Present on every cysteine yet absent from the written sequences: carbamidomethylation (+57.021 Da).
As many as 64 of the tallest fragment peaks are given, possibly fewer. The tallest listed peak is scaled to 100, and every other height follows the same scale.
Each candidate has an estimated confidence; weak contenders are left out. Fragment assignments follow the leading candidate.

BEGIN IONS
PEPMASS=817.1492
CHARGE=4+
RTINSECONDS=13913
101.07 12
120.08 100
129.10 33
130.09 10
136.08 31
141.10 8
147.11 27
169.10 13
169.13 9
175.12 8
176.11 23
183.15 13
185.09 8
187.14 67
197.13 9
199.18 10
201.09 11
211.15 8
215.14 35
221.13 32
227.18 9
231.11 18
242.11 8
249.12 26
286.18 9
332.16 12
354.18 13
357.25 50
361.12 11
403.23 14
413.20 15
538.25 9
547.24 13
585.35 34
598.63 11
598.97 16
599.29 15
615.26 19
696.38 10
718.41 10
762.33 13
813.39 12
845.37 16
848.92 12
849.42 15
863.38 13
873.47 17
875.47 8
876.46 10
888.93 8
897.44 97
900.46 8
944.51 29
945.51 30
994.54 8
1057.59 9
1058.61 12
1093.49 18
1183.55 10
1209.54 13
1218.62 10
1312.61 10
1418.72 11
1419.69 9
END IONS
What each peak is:
147.11 → y(1) +K
357.25 → y(3) +PL
585.35 → y(5) +PM
876.46 → y(7) +YQ
1183.55 → y(9) +CF
1312.61 → y(10) +E
813.39 → y(13)++ +GQK
848.92 → y(14)++ +A
897.44 → y(15)++ +P
598.63 → y(15)+++
249.12 → b(2) +FT
863.38 → b(8)
129.10 → y(1)-H2O
130.09 → y(1)-NH3
696.38 → y(6)-NH3
888.93 → y(15)-NH3++
231.11 → b(2)-H2O
845.37 → b(8)-H2O
1093.49 → b(10)-H2O
221.13 → a(2)
141.10 → int PA-CO
169.10 → int PA
183.15 → int LP-CO
185.09 → int PS
187.14 → int TL-CO
197.13 → int TL-H2O
211.15 → int LP
215.14 → int TL
354.18 → int PAGQ
413.20 → int PSLD
615.26 → int PSLDSD
101.07 → Q immonium
120.08 → F immonium
136.08 → Y immonium
849.42 → y(14)++ 13C
Interpretation: FTPSLDSDFTFTLPAGQKECFYQPMPLK [good]
PTMs: only the fixed ones
Error: +5.1 ppm
Backbone bonds with an ion: 11 of 27
Protein: Transmembrane emp24 domain-containing protein 5 (TMED5, Q9Y3A6)
Residues: 28-55
Residues whose order the peaks leave open: F1-T2, P3-D8, F9-L13, G16-K18, C20-F21, Y22-Q23, P24-M25, P26-L27

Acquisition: Sampled organism(s): Homo sapiens. SDS lysis, acetone precipitation, LysC/trypsin digestion, C18 StageTip desalting; single-run 250 min nanoLC gradient on Q Exactive / Q Exactive HF, top-5 HCD, Orbitrap. Recorded for this sample: material: cell line; strain: OVCA433. Precursors were fragmented using HCD.